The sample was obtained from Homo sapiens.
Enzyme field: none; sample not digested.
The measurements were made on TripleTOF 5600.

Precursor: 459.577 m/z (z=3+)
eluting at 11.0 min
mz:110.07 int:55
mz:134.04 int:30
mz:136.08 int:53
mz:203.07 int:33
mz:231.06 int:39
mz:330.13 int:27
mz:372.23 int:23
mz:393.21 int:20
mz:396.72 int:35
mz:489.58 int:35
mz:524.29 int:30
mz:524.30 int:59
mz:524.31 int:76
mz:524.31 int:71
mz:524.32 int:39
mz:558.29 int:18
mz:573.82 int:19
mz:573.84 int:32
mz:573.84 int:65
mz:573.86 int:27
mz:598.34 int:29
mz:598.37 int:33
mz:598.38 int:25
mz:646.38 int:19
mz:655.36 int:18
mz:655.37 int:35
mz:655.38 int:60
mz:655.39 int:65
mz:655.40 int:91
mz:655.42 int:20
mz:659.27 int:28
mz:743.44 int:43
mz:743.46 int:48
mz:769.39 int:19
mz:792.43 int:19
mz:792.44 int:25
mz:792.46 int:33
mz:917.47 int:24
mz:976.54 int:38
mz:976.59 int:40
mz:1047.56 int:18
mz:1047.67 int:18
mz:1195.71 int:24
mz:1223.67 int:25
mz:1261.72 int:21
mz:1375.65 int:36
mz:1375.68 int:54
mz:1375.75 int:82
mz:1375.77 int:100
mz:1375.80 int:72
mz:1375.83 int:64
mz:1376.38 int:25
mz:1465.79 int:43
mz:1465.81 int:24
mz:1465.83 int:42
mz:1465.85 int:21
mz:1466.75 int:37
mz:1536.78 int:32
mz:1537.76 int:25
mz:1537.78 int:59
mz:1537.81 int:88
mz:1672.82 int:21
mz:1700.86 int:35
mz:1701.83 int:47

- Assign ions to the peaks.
  y_5 598.37; y_6 +G 655.39; y_7 +H 792.44; y_7^2+ 396.72; y_9 +AL 976.59; y_10^2+ +A 524.31; y_11^2+ +V 573.84; y_12 +D 1261.72; b_2 +DD 231.06; b_3 +V 330.13; a_2 203.07; H immonium 110.07

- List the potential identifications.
  DDVAALHGPVVRQ (0.99)

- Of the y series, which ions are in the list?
  y5, y6, y7, y9, y10, y11 and y12.